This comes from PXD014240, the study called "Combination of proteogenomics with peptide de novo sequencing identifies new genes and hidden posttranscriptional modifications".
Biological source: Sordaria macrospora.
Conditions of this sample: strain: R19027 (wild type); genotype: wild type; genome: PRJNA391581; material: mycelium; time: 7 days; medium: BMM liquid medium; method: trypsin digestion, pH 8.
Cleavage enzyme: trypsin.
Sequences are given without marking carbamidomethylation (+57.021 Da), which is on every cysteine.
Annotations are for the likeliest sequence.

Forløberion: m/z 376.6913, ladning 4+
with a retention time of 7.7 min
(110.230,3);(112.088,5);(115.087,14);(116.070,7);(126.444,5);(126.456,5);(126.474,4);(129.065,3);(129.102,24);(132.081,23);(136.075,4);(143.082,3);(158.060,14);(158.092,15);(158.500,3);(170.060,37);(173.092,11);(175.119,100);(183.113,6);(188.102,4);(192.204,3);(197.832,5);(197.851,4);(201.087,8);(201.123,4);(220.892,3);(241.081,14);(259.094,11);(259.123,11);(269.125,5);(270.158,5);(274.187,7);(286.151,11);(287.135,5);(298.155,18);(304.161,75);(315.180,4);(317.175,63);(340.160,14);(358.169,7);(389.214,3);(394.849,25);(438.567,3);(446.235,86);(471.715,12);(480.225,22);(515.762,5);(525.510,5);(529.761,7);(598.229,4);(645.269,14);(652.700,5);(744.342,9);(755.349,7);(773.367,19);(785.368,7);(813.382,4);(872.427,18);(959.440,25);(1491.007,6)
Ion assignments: 175.119 is y1 | 304.161 is y2 | 188.102 is y3++ | 446.235 is y4 | 315.180 is b2 | 158.092 is b2++ | 959.440 is b7 | 480.225 is b7++ | 529.761 is b8++ | 286.151 is y2-H2O | 287.135 is y2-NH3 | 358.169 is y3-NH3 | 785.368 is y7-H2O | 298.155 is b2-NH3 | 813.382 is b6-NH3 | 471.715 is b7-NH3++ | 115.087 is int. AA-CO | 143.082 is int. AA | 173.092 is int. AE-CO | 201.087 is int. AE | 241.081 is int. EE-H2O | 259.094 is int. EE | 112.088 is imm(R-NH3)
Leading candidate: WKKEEEEVAAER (confidence 99%)
Mods: none
Explained intensity: 55%
Bonds covered: 6 of 11
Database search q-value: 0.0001
Source protein: Structural maintenance of chromosomes protein (SMACR_01999, A0A8S8ZS30)
Position in protein: 354-365
Taxon: Sordaria macrospora
Observed mass: 1502.736 Da
Residues the ladder does not order: W1-K2, K3-E7